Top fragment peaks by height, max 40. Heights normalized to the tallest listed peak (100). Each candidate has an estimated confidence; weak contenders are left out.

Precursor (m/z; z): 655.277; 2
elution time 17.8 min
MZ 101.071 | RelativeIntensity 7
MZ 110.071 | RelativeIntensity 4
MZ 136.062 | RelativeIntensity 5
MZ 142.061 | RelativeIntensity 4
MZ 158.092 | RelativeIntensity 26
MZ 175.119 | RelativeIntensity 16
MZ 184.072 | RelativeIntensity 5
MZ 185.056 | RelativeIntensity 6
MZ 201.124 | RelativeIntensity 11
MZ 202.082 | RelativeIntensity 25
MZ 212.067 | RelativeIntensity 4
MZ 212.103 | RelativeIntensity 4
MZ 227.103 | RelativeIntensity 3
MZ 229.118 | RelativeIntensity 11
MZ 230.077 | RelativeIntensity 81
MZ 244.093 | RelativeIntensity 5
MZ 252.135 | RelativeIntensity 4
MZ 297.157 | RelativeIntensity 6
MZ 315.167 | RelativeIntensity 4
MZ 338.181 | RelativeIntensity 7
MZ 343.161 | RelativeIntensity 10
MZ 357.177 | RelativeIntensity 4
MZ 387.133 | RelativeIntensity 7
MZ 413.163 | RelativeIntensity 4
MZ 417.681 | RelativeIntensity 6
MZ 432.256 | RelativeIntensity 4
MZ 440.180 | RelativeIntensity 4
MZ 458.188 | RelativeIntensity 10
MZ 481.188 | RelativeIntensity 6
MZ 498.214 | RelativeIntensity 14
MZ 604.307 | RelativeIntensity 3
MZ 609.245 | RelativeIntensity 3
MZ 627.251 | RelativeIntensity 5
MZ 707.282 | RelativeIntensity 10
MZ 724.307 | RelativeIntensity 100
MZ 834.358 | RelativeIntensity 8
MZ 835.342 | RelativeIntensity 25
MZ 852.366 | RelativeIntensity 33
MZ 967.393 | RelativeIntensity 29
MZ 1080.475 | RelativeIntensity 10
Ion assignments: [(724.31, "y5"), (230.08, "b2"), (852.37, "y6"), (967.39, "y7"), (158.09, "y1-NH3"), (835.34, "y6-NH3"), (202.08, "a2"), (175.12, "y1"), (498.21, "y3"), (201.12, "internal DL-CO"), (229.12, "internal DL"), (458.19, "b4"), (343.16, "b3"), (1080.48, "y8"), (707.28, "y5-NH3"), (834.36, "y6-H2O"), (387.13, "internal PEC(+57.02)"), (338.18, "y2"), (101.07, "Imm-Q"), (481.19, "y3-NH3"), (417.68, "y6-H2O++"), (627.25, "y4"), (244.09, "internal DQ"), (212.07, "b2-H2O"), (440.18, "b4-H2O"), (315.17, "a3"), (357.18, "internal LDQ"), (227.10, "internal PE"), (609.25, "y4-H2O")]
Peptide call: (+57.02)-GDLDQPEC(+57.02)YR, probability 0.70

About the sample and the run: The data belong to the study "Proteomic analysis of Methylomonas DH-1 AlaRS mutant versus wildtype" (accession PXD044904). The sample originates from Methylomonas sp. Recorded for this sample: strain: DH-1; material: cells; medium: nitrate mineral salts medium with 20% methane. Proteins were cut into peptides with trypsin. Setup: Q Exactive Plus, HCD.